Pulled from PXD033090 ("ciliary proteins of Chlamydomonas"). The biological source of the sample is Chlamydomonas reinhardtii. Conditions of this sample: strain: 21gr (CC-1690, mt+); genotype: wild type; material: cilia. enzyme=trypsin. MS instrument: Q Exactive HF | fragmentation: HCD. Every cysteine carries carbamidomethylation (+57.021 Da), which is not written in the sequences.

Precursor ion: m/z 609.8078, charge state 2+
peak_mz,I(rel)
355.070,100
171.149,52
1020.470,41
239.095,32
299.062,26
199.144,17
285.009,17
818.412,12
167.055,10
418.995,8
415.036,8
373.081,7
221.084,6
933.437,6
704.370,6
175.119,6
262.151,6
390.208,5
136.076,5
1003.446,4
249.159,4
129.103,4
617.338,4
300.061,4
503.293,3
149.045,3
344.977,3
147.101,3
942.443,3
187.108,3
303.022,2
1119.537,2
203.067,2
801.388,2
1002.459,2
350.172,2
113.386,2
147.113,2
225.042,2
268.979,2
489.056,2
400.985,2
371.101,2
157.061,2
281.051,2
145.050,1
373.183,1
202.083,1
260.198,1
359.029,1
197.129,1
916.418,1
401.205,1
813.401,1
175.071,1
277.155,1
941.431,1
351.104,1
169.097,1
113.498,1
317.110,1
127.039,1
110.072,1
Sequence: VVSDNSNLQSR
Confidence: 99%
Also possible: none
PTMs: none; Molecular formula: C48H83N17O20; Theoretical neutral mass: 1217.6000 Da; Precursor mass error: +0.8 ppm; Share of listed intensity explained: 38%; Bond coverage: 10 of 10; Source protein: Uncharacterized protein (CHLRE_06g308000v5, A0A2K3DRH4); Position in protein: 1337-1347; Measured neutral mass: 1217.601 Da; Order taken from the database: none
Labelled peaks: 171.149 is a2, 175.119 is y1, 199.144 is b2, 262.151 is y2, 317.110 is int SDN, 373.183 is y3-NH3, 390.208 is y3, 401.205 is b4, 503.293 is y4, 617.338 is y5, 704.370 is y6, 801.388 is y7-NH3, 818.412 is y7, 916.418 is y8-NH3, 933.437 is y8, 1002.459 is y9-H2O, 1003.446 is y9-NH3, 1020.470 is y9, 1119.537 is y10